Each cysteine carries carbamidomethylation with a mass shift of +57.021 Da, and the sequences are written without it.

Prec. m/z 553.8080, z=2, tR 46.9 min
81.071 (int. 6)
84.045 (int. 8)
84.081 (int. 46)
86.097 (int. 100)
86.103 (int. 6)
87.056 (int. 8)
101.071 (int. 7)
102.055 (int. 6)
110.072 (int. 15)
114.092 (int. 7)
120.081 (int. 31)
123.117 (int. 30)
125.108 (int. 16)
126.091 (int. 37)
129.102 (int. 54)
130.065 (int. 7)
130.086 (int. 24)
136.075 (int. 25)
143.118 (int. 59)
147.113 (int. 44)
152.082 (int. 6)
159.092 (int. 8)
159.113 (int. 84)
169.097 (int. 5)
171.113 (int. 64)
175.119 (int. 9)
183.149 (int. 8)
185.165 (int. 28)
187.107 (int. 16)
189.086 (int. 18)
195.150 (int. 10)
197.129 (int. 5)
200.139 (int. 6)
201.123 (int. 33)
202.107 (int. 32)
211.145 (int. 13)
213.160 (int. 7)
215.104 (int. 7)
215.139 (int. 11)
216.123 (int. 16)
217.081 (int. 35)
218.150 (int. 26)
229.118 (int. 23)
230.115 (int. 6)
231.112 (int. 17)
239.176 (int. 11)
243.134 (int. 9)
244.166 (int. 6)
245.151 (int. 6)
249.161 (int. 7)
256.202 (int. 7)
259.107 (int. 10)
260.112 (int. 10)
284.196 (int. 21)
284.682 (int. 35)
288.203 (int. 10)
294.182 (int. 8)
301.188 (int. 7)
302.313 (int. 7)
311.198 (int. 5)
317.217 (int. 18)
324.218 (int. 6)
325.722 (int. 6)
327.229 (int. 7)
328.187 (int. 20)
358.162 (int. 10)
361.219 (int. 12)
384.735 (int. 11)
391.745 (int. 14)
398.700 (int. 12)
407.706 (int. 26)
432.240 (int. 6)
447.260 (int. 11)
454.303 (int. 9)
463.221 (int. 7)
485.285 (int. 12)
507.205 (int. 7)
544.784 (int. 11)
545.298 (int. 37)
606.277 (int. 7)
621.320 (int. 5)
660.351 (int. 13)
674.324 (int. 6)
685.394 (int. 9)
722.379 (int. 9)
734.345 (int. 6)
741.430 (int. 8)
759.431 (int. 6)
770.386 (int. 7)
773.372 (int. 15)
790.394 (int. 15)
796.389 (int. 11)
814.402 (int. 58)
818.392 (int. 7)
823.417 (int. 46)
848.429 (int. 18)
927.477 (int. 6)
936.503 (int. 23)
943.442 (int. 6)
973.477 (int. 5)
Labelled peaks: 147.113 (y1) | 218.150 (y2) | 317.217 (y3) | 432.240 (y4) | 660.351 (y6) | 823.417 (y7) | 936.503 (y8) | 171.113 (b1) | 284.196 (b2) | 447.260 (b3) | 790.394 (b6) | 129.102 (y1-H2O) | 130.086 (y1-NH3) | 200.139 (y2-H2O) | 201.123 (y2-NH3) | 773.372 (b6-NH3) | 143.118 (a1) | 256.202 (a2) | 545.298 (parent-NH3++) | 328.187 (internal IDV) | 507.205 (internal YDID) | 84.081 (Imm-K-NH3) | 86.097 (Imm-L/I) | 136.075 (Imm-Y)
Candidate peptides:
* [Acetyl]-KLYDIDVAK [very likely, 85%]
* something else [long shot, 15%]
Mods: acetylation on the N-terminus
Calculated mass: 1105.6019 Da
Intensity explained: 42%
Source protein: Large ribosomal subunit protein uL23 (Rpl23a, P62751)
Residues whose order the peaks leave open: D4-I5

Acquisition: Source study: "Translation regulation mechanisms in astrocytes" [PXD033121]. Material from Mus musculus was analysed. Peptides were produced with trypsin as the protease. Instrument: Q Exactive HF; fragmentation: HCD.